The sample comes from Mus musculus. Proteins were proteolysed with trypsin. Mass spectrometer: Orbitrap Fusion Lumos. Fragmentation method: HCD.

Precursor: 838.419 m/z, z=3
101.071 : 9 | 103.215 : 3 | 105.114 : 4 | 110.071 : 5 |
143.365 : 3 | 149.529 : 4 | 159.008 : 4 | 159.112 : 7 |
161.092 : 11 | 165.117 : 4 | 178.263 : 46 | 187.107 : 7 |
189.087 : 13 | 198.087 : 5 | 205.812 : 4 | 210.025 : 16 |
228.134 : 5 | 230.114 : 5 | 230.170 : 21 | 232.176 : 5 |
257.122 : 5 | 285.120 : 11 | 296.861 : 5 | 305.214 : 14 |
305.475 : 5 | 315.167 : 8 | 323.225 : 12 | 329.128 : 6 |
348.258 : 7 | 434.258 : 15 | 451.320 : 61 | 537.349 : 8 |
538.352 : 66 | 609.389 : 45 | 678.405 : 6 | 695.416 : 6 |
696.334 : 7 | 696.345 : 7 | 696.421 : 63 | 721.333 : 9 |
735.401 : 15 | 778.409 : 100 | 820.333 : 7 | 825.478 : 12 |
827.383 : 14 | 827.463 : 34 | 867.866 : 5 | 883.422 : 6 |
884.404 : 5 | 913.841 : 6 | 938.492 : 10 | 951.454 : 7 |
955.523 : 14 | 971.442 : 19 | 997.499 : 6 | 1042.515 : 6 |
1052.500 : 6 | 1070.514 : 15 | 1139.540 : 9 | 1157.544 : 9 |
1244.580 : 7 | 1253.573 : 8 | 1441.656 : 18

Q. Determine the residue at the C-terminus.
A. Lysine, K.

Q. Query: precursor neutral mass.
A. M = (m/z − 1.00728) × 3 = 2512.235 Da.

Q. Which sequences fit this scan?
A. TSSDVSLHGSVSSQSVQMSASK[TMTpro] (very strong)

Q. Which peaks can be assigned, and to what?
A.
101.071,imm. Q
110.071,imm. H
159.112,internal VS-CO
161.092,a2
187.107,internal VS
189.087,b2
228.134,internal VQ
305.214,tag ion
315.167,internal QSV
451.320,y1
538.352,y2
609.389,y3
678.405,y4-H2O
696.421,y4
721.333,b15-H2O++
827.383,b8
827.463,y5
884.404,b9
938.492,y6-NH3
955.523,y6
971.442,b10
1042.515,a11
1052.500,b11-H2O
1070.514,b11
1139.540,b12-H2O
1157.544,b12
1244.580,b13
1441.656,b15-H2O

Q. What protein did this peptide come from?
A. Titin (Ttn, A2ASS6), residues 35027 to 35048.

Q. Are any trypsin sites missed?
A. No.

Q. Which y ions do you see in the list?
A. y1, y2, y3, y4, y5 and y6.